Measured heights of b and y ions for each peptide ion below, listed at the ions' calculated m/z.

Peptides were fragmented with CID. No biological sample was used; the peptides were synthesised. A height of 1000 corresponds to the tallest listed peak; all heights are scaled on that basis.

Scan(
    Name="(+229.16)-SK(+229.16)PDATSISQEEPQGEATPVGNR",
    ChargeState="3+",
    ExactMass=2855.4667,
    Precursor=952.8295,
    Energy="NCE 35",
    m_z=[337.734,346.183,443.774,445.252,479.292,529.816,542.305,563.286,573.332,627.807,629.874,643.352,673.390,674.460,714.389,737.419,771.513,799.874,801.941,843.432,856.416,866.462,886.540,900.453,914.988,957.577,979.018,985.974,1007.528,1028.512,1058.625,1072.050,1092.014,1107.568,1125.565,1145.657,1158.092,1254.607,1256.153,1258.741,1270.643,1284.663,1341.685,1345.773,1383.650,1473.831,1511.708,1598.740,1602.874,1711.825,1731.917,1970.941],
    intensity=[10,40,400,20,20,40,410,150,130,10,130,140,140,70,220,140,10,20,570,70,10,1000,130,280,90,20,70,10,60,30,50,170,20,300,860,30,620,180,180,110,10,30,90,40,90,30,20,80,50,10,160,80],
    assignment=["b2^2","y3","b4^2","y4","b5^2","b6^2","y5","y11^2","b7^2","y12^2","b8^2","y6","b9^2","b2","y7","b10^2","b3","y15^2","b11^2","y8","y16^2","b12^2","b4","y9","b13^2","b5","b14^2","y19^2","b15^2","y10","b6","b16^2","y21^2","b17^2","y11","b7","b18^2","y12","b20^2","b8","y22^2","b21^2","b22^2","b9","y13","b10","y14","y15","b11","y16","b12","y19"]
)

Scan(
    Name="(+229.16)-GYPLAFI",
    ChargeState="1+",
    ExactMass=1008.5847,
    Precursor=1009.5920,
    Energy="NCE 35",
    m_z=[287.192,350.207,450.255,547.308,560.344,660.392,723.408,731.429,878.497],
    intensity=[60,10,1000,120,130,600,30,920,390],
    assignment=["b1","y3","b2","b3","y5","b4","y6","b5","b6"]
)

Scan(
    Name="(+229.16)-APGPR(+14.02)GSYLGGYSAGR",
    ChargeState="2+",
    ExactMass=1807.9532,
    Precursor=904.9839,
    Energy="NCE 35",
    m_z=[301.207,303.178,390.210,398.260,455.282,472.235,515.288,515.751,544.262,552.334,553.273,571.830,600.340,610.294,628.851,629.320,667.316,677.847,706.357,710.383,722.451,753.899,754.884,779.473,780.400,789.417,817.928,866.505,943.463,1029.568,1030.495,1087.517,1142.652,1199.673,1256.695,1354.686,1419.758,1506.790,1508.760,1577.827,1634.849],
    intensity=[360,10,40,50,100,30,30,80,50,30,50,40,50,120,60,30,230,80,30,220,140,1000,720,40,160,310,530,140,110,80,90,410,130,70,30,20,150,310,50,110,300],
    assignment=["b1","y3","y4","b2","b3","y9^2","b8^2","y10^2","y11^2","b4","y5","b9^2","b10^2","y6","b11^2","y12^2","y7","y13^2","y14^2","b12^2","b5","b13^2","y15^2","b6","y8","b14^2","b15^2","b7","y9","b8","y10","y11","b9","b10","b11","y13","b12","b13","y15","b14","b15"]
)

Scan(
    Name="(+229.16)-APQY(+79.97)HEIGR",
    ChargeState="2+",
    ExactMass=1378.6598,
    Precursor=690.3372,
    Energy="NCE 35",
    m_z=[232.140,301.207,345.224,398.260,453.707,474.267,491.711,518.229,526.319,540.237,574.771,603.281,611.326,769.348,854.356,906.407,982.414,1035.450,1079.467,1148.534,1205.555],
    intensity=[50,450,150,10,40,130,30,280,60,250,120,170,220,80,60,100,50,240,1000,150,160],
    assignment=["y2","b1","y3","b2","b5^2","y4","y7^2","b6^2","b3","y8^2","b7^2","b8^2","y5","b4","y6","b5","y7","b6","y8","b7","b8"]
)

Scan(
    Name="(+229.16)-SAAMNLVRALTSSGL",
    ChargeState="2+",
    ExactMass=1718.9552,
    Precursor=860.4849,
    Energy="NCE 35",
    m_z=[317.202,388.239,459.276,464.235,536.810,572.329,577.319,590.317,628.871,631.350,648.356,666.869,679.395,702.387,704.360,722.911,766.427,794.938,804.457,817.444,903.526,916.512,1016.610,1072.614,1130.653,1143.651,1256.735,1261.693,1332.730,1357.782,1403.767],
    intensity=[30,40,50,20,50,20,20,40,130,20,30,50,110,60,100,80,160,1000,370,150,60,70,40,30,60,10,40,60,40,10,40],
    assignment=["b1","b2","b3","y5","b8^2","b9^2","y6","b4","b10^2","y12^2","y7","y13^2","b11^2","y14^2","b5","b12^2","b13^2","b14^2","y8","b6","y9","b7","y10","b8","y11","b9","b10","y12","y13","b11","y14"]
)

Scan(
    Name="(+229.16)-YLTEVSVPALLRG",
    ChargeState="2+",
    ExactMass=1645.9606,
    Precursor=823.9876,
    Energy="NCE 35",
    m_z=[313.703,345.224,393.234,406.753,456.287,458.309,506.318,520.809,529.346,607.365,626.398,725.467,736.408,786.472,812.499,835.476,911.567,922.508,1021.577,1040.610,1118.630,1141.658,1189.667,1254.742,1302.751,1415.835],
    intensity=[10,70,460,30,10,40,540,30,20,300,550,270,780,1000,380,240,600,480,550,350,50,1000,120,400,70,40],
    assignment=["y6^2","y3","b1","y8^2","y9^2","y4","b2","y10^2","y5","b3","y6","y7","b4","b12^2","y8","b5","y9","b6","b7","y10","b8","y11","b9","y12","b10","b11"]
)

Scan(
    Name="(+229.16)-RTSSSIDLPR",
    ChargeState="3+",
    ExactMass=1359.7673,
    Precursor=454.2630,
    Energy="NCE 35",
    m_z=[175.119,272.172,331.195,374.711,385.256,386.271,431.253,437.735,488.767,500.283,545.309,593.835,613.367,700.399],
    intensity=[60,40,10,40,480,110,40,60,1000,110,150,30,20,20],
    assignment=["y1","y2","b4^2","b5^2","y3","b1","b6^2","y8^2","b7^2","y4","b8^2","b9^2","y5","y6"]
)

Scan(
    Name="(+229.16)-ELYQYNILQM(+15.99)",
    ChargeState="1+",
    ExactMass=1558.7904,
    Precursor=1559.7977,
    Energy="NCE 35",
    m_z=[472.297,635.360,763.419,925.445,926.482,1040.525,1088.508,1153.609,1201.592,1266.693,1394.752],
    intensity=[30,90,230,20,280,550,20,1000,10,890,930],
    assignment=["b2","b3","b4","y7","b5","b6","y8","b7","y9","b8","b9"]
)

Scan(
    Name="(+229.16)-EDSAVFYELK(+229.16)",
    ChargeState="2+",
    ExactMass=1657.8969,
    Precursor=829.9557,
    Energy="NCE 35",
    m_z=[359.213,376.276,474.240,489.360,561.272,618.402,632.309,731.377,781.466,878.446,928.534,1027.603,1041.509,1098.640,1170.552,1185.672,1283.636,1300.699],
    intensity=[200,400,1000,590,250,320,630,800,530,530,940,410,300,210,640,1000,310,280],
    assignment=["b1","y1","b2","y2","b3","y3","b4","b5","y4","b6","y5","y6","b7","y7","b8","y8","b9","y9"]
)

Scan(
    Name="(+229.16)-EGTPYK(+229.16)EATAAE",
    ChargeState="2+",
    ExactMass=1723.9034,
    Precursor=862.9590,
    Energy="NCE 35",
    m_z=[359.213,416.234,517.282,556.295,567.832,591.262,604.822,614.335,632.353,655.346,667.871,683.856,718.395,753.914,777.398,789.432,948.520,1111.583,1134.656,1208.636,1263.698,1309.684,1334.736,1366.705],
    intensity=[80,50,170,10,70,30,10,20,410,20,370,20,610,870,60,1000,40,10,30,180,20,20,20,70],
    assignment=["b1","b2","b3","y8^2","b6^2","y6","y9^2","b4","b7^2","y10^2","b8^2","y11^2","b9^2","b10^2","b5","b11^2","y7","y8","b6","y9","b7","y10","b8","y11"]
)

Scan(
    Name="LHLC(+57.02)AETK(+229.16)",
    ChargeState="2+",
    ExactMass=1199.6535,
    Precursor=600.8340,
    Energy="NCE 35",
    m_z=[251.150,339.205,362.676,364.234,376.276,413.200,419.221,475.763,477.323,524.265,544.292,595.302,606.366,677.403,724.345,825.392,837.434,950.518],
    intensity=[570,20,20,510,210,50,10,90,360,190,520,130,100,270,230,120,610,1000],
    assignment=["b2","y4^2","b6^2","b3","y1","b7^2","y5^2","y6^2","y2","b4","y7^2","b5","y3","y4","b6","b7","y5","y6"]
)

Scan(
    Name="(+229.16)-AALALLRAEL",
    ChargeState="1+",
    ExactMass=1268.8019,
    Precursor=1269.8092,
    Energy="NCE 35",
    m_z=[372.244,485.328,488.283,556.366,601.367,669.450,714.451,782.534,785.488,898.572,938.635,969.609,1009.672,1138.715],
    intensity=[50,180,20,340,20,430,20,310,30,30,210,40,80,1000],
    assignment=["b2","b3","y4","b4","y5","b5","y6","b6","y7","y8","b7","y9","b8","b9"]
)

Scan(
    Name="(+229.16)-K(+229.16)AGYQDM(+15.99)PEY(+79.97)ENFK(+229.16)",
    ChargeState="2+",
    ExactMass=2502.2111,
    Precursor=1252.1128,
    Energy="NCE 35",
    m_z=[376.276,523.344,587.428,637.387,658.465,715.487,766.430,878.550,1006.609,1009.459,1064.479,1121.635,1138.502,1235.555,1268.671,1365.724,1382.590,1494.766,1497.617,1737.796,1788.739,1845.760,1866.839,1916.797,1980.881],
    intensity=[30,20,110,70,90,30,50,80,80,80,10,1000,40,150,70,50,340,40,30,10,10,40,30,50,10],
    assignment=["y1","y2","b1","y3","b2","b3","y4","b4","b5","y5","b13^2","b6","y6","y7","b7","b8","y8","b9","y9","b10","y11","y12","b11","y13","b12"]
)

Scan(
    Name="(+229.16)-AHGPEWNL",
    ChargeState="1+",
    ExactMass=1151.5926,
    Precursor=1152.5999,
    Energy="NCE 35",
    m_z=[432.224,438.266,495.288,592.340,658.320,715.341,721.383,852.400,907.462,1021.505],
    intensity=[20,310,220,20,80,130,550,1000,430,760],
    assignment=["y3","b2","b3","b4","y5","y6","b5","y7","b6","b7"]
)